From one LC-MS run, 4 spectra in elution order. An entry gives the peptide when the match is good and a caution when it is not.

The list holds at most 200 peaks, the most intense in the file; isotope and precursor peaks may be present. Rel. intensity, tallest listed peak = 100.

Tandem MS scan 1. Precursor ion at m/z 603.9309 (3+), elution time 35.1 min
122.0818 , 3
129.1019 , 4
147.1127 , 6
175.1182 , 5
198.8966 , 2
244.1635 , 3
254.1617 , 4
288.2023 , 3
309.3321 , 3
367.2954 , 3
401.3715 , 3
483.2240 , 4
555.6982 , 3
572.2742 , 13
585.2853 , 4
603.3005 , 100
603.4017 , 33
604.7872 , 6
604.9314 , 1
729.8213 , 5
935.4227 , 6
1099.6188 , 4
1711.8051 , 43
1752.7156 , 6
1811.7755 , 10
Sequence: no peptide assigned

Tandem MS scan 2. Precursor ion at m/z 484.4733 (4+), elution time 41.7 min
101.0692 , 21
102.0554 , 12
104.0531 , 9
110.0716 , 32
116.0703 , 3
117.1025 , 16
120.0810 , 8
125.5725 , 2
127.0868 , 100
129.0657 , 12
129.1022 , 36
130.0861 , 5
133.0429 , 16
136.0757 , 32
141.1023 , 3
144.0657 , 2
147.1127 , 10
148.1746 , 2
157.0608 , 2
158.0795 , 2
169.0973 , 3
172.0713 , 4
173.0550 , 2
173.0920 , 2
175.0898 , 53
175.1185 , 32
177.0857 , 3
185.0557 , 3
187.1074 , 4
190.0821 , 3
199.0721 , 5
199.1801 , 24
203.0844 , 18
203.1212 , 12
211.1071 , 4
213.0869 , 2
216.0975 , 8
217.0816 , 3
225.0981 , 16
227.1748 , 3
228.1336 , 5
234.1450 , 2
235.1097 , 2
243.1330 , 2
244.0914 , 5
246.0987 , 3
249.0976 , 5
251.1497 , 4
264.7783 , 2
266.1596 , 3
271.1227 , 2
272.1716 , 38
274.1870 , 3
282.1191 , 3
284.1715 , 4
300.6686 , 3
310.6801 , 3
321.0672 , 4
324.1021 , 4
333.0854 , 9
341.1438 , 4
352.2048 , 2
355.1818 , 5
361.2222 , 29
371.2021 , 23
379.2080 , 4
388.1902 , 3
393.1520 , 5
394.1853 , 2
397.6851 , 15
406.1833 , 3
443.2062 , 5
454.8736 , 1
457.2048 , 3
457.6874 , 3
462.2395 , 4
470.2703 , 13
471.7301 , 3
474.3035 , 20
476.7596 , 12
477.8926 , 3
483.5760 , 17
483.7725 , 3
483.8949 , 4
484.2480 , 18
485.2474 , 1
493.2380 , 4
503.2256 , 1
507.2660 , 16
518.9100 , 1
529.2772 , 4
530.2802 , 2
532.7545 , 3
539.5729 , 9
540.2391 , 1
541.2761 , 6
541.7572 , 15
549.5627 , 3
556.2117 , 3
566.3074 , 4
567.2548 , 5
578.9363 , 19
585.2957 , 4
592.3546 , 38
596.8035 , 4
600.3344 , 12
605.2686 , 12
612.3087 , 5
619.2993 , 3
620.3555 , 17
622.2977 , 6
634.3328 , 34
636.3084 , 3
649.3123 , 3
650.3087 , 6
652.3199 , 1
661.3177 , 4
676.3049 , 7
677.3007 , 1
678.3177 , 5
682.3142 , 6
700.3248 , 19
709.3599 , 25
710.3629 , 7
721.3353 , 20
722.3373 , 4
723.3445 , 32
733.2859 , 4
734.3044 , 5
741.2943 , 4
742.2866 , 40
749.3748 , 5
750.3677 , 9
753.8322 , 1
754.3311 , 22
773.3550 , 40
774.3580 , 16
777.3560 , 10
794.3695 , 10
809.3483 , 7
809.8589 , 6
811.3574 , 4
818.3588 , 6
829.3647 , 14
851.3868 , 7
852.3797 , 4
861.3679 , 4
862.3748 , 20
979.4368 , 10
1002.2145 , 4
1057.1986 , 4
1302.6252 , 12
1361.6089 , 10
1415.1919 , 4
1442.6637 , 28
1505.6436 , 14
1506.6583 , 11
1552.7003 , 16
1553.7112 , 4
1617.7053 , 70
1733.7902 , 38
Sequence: AMVQGSHYC(+57.02)KPAGPM(+15.99)ER, probable
Calculated monoisotopic mass: 1933.8597 Da
Residues whose order the peaks leave open: A1-M2, V3-Q4, G5-S6, H7-K10, G13-E16
Ion assignments: y1 = 175.1185, y5 = 605.2686, y6 = 676.3049, y7 = 773.3550, y11 = 1361.6089, y13 = 1505.6436, b2 = 203.0844, y4-64 = 484.2480, y6-64 = 612.3087, y7-64 = 709.3599, a2 = 175.0898, imm Q = 101.0692, imm E = 102.0554, imm M = 104.0531, imm H = 110.0716, imm C(cam) = 133.0429, imm Y = 136.0757, y4-64 13C = 485.2474, y7-64 13C = 710.3629, y7 13C = 774.3580, y13 13C = 1506.6583

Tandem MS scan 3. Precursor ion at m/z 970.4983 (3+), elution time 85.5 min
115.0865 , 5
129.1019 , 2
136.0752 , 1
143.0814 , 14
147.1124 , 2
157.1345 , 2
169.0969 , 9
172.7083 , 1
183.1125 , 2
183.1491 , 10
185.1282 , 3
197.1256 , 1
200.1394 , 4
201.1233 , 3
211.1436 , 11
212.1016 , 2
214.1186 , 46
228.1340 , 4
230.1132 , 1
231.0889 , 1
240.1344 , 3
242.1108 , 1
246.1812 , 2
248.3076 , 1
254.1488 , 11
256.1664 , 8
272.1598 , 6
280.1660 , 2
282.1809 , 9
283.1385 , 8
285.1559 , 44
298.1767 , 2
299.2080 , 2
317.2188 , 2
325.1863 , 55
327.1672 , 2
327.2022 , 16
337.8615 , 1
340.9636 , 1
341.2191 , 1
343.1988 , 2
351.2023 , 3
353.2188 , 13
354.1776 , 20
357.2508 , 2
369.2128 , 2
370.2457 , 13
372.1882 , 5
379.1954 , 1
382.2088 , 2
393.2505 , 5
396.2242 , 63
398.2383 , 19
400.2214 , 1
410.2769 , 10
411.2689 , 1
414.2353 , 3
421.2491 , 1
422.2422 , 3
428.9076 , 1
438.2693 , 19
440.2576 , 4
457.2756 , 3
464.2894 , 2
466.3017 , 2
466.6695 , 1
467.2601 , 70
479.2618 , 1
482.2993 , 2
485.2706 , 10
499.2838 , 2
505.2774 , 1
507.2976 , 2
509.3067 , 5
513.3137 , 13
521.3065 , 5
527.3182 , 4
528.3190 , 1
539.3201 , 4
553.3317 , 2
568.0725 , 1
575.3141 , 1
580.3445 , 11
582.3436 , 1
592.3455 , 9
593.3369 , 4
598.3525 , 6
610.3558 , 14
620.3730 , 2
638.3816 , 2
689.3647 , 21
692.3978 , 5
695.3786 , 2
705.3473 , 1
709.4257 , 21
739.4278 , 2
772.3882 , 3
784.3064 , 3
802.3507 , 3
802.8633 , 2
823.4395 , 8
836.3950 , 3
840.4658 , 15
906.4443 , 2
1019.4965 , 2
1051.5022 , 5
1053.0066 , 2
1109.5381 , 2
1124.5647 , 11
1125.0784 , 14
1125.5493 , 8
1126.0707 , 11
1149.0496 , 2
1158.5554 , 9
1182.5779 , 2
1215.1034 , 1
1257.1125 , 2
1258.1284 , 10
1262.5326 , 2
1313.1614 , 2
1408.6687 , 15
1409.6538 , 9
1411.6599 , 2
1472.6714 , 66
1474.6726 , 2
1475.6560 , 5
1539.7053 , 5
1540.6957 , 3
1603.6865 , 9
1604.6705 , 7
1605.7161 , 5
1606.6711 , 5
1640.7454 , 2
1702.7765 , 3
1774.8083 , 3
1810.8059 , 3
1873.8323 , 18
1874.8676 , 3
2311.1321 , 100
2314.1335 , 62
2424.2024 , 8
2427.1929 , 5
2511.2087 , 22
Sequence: AAAALSLPLNITAVMPLC(+57.02)EHM(+15.99)PSGMAVK, secure
Calculated monoisotopic mass: 2908.4683 Da
Residues whose order the peaks leave open: P8-L9, N10-I11, T12-A13, P16-L17, C18-H20, P22-S23, G24-M25
Ion assignments: y1 = 147.1124, y2 = 246.1812, y3 = 317.2188, y5 = 505.2774, y7 = 689.3647, y8 = 836.3950, y11 = 1262.5326, y13 = 1472.6714, y14^2+ = 802.3507, y15 = 1702.7765, y17 = 1874.8676, y19^2+ = 1051.5022, y24^2+ = 1313.1614, b2 = 143.0814, b3 = 214.1186, b4 = 285.1559, b5 = 398.2383, b6 = 485.2706, b7 = 598.3525, y1-18 = 129.1019, y3-18 = 299.2080, y13-64 = 1408.6687, y14-64 = 1539.7053, y19-64^2+ = 1019.4965, b6-18 = 467.2601, b7-18 = 580.3445, a2 = 115.0865, a5 = 370.2457, a6 = 457.2756, internal ALS-18 = 254.1488, internal AAL = 256.1664, internal ALS = 272.1598, internal SLP-18 = 280.1660, internal SLP = 298.1767, internal PLN = 325.1863, internal AAAL = 327.2022, internal LNI = 341.2191, internal AALS = 343.1988, internal NITA = 400.2214, internal LPLN = 438.2693, internal PLNIT = 539.3201, internal PLNITA = 610.3558, internal PLC(+57.02)EHM(+15.99) = 784.3064, y14-64 13C = 1540.6957

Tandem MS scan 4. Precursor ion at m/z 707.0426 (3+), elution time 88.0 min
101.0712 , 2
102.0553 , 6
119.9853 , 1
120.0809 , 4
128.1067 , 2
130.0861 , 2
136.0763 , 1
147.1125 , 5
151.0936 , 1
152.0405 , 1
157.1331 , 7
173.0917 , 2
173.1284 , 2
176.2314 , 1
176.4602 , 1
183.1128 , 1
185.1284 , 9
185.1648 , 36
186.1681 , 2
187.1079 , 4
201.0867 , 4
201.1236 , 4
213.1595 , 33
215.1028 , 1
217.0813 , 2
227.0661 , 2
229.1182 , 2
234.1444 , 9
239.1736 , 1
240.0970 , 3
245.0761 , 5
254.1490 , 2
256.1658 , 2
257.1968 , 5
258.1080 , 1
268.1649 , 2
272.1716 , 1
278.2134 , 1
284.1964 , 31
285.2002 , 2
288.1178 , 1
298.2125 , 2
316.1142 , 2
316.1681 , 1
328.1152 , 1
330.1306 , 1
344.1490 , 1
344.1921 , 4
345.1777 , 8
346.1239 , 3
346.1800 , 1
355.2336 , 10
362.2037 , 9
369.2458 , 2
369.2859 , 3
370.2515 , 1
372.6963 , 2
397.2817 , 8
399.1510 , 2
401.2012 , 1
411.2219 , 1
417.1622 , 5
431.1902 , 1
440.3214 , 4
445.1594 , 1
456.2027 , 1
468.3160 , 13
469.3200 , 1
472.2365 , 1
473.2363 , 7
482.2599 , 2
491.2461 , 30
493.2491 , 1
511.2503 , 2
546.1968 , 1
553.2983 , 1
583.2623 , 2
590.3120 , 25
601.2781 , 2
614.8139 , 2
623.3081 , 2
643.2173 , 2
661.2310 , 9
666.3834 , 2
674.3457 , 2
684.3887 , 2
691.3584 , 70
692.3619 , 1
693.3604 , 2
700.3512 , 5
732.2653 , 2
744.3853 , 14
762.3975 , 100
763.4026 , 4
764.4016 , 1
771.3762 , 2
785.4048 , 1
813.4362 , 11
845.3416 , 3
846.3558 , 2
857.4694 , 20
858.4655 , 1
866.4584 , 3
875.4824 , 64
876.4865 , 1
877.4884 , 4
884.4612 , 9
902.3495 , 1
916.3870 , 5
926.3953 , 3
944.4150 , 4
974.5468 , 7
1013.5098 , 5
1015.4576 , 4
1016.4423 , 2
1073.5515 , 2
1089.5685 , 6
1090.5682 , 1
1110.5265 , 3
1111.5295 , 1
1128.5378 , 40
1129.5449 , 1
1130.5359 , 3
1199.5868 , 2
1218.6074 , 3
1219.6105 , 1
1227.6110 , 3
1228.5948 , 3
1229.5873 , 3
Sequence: unknown

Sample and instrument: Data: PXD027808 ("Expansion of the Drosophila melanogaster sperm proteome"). The sample analysed here came from Drosophila melanogaster. Sample conditions: strain: w1118; material: sperm from seminal vesicles; time: 7 days old; medium: cornmeal medium. The protease here was trypsin. For these measurements the instrument was Q Exactive.